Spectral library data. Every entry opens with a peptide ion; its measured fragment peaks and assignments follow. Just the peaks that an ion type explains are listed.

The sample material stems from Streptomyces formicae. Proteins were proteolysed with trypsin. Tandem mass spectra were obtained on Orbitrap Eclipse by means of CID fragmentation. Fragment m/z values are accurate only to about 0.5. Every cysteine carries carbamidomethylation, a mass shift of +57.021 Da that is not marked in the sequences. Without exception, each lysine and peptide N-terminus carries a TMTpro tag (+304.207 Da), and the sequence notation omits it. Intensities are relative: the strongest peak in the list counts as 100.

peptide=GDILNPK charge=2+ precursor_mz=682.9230
451.36 12 y1+
477.23 43 b2+
548.39 100 y2+
549.29 10 y2+ iso1
590.34 24 b3+
644.52 5 y3-H2O+
662.44 35 y3+
663.42 6 y3+ iso1
673.86 17 precursor-H2O++
703.38 35 b4+
704.31 4 b4+ iso1
775.53 15 y4+
789.52 5 a5+
817.50 98 b5+
818.47 13 b5+ iso1
888.58 33 y5+
889.54 5 y5+ iso1
914.53 4 b6+
1003.60 5 y6+
Confidence in the match: 99%

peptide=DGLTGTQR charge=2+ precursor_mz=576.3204
175.07 4 y1+
286.09 4 y2-NH3+
420.27 72 b1+
444.21 3 y4-NH3+
461.26 5 y4+
477.27 5 b2+
545.28 17 y5-NH3+
562.35 11 a3+ or y5+
567.40 100 precursor-H2O++
590.35 16 b3+
691.38 15 b4+
732.43 93 y7+
733.42 8 y7+ iso1
748.36 8 b5+
831.42 4 b6-H2O+
849.47 13 b6+
959.54 6 b7-H2O+
977.53 20 b7+
978.43 3 b7+ iso1
Confidence in the match: 99%